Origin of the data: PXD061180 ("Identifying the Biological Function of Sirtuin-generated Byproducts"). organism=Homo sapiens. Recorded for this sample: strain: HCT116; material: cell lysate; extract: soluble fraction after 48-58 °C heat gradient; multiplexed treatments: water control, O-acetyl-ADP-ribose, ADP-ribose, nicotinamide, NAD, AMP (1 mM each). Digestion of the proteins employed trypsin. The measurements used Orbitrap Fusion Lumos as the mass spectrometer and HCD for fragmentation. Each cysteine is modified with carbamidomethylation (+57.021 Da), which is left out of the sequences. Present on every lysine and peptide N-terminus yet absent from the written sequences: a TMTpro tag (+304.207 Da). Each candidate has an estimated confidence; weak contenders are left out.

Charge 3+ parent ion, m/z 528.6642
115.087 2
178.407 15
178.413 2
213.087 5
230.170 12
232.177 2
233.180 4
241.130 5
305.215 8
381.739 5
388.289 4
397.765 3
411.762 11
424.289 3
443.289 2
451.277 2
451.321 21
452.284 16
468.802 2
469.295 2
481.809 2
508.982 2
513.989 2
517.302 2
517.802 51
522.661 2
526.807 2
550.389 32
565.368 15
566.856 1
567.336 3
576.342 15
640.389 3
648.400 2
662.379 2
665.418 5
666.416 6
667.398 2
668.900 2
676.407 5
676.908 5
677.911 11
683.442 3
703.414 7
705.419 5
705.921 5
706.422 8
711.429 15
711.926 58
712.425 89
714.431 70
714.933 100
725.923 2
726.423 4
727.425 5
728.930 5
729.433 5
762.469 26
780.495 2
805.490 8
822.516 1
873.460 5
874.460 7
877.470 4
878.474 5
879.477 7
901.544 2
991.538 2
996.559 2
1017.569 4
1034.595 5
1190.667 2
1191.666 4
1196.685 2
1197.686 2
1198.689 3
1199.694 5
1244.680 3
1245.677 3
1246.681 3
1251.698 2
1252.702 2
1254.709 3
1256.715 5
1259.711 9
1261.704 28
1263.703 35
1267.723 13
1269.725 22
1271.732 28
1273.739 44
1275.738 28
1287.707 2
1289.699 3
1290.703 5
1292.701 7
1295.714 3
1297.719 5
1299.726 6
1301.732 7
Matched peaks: 305.215: cleaved tag, 381.739: y4^2, 411.762: b4^2, 424.289: a1, 451.321: y1, 452.284: b1, 517.802: b6^2, 522.661: parent-H2O^3, 550.389: y2, 565.368: b2, 566.856: y7^2, 567.336: b7^2, 648.400: b3-H2O, 665.418: y3, 666.416: b3, 762.469: y4, 805.490: b4-NH3, 822.516: b4, 1017.569: b6-NH3, 1034.595: b6
Putative peptide: FITRPDVK
Confidence in the match: 99%
Monoisotopic mass: 1582.9692 Da; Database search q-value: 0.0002